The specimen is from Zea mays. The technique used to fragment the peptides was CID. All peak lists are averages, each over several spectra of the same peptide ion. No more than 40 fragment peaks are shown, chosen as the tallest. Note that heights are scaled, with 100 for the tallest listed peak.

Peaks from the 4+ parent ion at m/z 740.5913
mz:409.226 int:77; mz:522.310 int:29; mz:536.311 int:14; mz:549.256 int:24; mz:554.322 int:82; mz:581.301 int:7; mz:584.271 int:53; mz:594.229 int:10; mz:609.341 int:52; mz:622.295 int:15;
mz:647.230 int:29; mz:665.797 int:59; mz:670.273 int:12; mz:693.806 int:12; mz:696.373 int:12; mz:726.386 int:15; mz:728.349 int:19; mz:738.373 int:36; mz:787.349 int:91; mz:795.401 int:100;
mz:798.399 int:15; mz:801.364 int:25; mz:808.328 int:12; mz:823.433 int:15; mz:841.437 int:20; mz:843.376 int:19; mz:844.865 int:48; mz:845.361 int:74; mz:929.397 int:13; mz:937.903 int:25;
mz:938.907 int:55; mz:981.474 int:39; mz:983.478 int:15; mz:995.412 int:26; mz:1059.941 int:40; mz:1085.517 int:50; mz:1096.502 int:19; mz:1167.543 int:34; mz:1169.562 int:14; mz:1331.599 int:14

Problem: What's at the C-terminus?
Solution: Arginine, R.

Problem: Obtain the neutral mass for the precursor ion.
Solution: With 1.00728 as the proton mass, (m/z − 1.00728) × 4 = 2958.336 Da.

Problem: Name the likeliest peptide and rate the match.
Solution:
1) NKPTIWTEDWDGWYADWGESLPHR, 99%

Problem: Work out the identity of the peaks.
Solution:
409.226: y3
522.310: y4
536.311: b5-H2O
554.322: b5
584.271: y10++
609.341: y5
665.797: y11++
693.806: b11++
728.349: PTIWTE internal
738.373: y6
787.349: y13++
795.401: y7
823.433: b7-H2O
841.437: b7
844.865: y14++
845.361: y14++ isotope
929.397: y15-NH3++
937.903: y15++
981.474: y8
995.412: y16++
1059.941: y17++
1085.517: b9
1096.502: y9
1167.543: y10

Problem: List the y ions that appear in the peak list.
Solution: y3, y4, y5, y6, y7, y8, y9, y10, y11, y13, y14, y15, y16 and y17.

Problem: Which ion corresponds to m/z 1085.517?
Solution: m/z 1085.517 is identified as b9, representing the first 9 residues (NKPTIWTED), charge 1+.

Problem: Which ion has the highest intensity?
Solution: Ion: y7. m/z: 795.401. Corresponds to the last 7 residues (GESLPHR), charge 1+.